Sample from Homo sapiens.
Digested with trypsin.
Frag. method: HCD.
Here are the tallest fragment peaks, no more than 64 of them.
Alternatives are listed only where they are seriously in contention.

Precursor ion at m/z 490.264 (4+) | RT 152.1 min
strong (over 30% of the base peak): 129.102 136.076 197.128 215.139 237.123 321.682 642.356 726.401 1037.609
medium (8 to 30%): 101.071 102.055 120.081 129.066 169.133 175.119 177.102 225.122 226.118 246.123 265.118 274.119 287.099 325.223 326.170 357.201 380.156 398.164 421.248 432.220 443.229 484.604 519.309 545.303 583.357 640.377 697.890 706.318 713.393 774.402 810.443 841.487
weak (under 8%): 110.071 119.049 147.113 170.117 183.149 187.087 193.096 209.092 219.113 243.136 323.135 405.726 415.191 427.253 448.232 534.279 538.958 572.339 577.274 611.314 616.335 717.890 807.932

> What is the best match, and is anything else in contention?
EITYGN(+0.98)NKPVKAPLQER
Posterior probability: 95%

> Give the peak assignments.
m/z 101.071: immonium Q
m/z 102.055: a1
m/z 136.076: immonium Y
m/z 169.133: internal PV-CO
m/z 175.119: y1
m/z 197.128: internal PV
m/z 215.139: a2
m/z 225.122: b2-H2O
m/z 237.123: internal TY-CO
m/z 243.136: b2
m/z 265.118: internal TY
m/z 287.099: internal GN(+0.98)N
m/z 321.682: y5^2
m/z 325.223: internal KPV
m/z 326.170: b3-H2O
m/z 357.201: y6^2
m/z 415.191: y3-NH3
m/z 421.248: y7^2
m/z 427.253: y11^3
m/z 432.220: y3
m/z 484.604: y13^3
m/z 519.309: y9^2
m/z 538.958: y14^3
m/z 545.303: y4
m/z 583.357: y10^2
m/z 640.377: y11^2
m/z 642.356: y5
m/z 697.890: y12^2
m/z 713.393: y6
m/z 717.890: y13-NH3^2
m/z 726.401: y13^2
m/z 807.932: y14^2
m/z 841.487: y7
m/z 1037.609: y9

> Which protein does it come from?
Acrosin (ACR, P10323), residues 107 to 123.